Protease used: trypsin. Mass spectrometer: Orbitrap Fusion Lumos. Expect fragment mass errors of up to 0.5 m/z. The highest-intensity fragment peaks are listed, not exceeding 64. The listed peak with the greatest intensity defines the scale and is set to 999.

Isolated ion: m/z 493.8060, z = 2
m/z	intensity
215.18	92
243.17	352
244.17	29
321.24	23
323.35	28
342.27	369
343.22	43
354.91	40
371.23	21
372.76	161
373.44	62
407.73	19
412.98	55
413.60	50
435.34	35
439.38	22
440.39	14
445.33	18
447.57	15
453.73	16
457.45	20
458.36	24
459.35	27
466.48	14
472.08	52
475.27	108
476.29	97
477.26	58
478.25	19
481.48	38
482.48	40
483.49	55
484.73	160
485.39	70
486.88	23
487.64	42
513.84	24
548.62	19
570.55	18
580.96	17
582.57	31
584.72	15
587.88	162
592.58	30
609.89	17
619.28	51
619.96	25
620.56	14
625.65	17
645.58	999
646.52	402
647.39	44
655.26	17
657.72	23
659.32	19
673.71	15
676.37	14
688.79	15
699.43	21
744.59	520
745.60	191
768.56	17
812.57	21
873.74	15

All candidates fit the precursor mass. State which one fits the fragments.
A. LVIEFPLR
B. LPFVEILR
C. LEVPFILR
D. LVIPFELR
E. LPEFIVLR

Candidate C, LEVPFILR.

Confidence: very high
Ions assigned: a2+ (215.18), b2+ (243.17), y5++ (323.35), b3+ (342.27), y6++ (372.76), b4+ (439.38), parent-H2O++ (484.73), y5+ (645.58), y5+ 13C (646.52), b6+ (699.43), y6+ (744.59), y6+ 13C (745.60), b7+ (812.57)